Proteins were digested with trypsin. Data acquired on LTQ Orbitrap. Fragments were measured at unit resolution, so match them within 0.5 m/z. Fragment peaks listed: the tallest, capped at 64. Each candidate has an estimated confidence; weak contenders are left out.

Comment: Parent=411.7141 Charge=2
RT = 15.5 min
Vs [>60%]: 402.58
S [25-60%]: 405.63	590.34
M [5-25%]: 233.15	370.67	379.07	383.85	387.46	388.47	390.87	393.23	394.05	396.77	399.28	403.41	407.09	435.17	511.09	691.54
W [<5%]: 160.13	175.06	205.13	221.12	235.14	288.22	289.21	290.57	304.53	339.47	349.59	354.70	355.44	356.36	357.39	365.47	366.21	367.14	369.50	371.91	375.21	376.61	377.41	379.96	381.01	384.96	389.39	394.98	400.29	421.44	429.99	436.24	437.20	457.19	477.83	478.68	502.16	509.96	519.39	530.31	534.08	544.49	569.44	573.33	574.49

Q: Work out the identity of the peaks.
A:
m/z 289.21: y3
m/z 519.39: y5
m/z 590.34: y6
m/z 691.54: y7
m/z 233.15: b2
m/z 435.17: b4
m/z 205.13: a2
m/z 402.58: precursor-H2O(2+)
m/z 436.24: b4 M+1

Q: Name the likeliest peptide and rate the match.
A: MTAMVAAK (98%)

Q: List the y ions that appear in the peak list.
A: y3, y5, y6 and y7.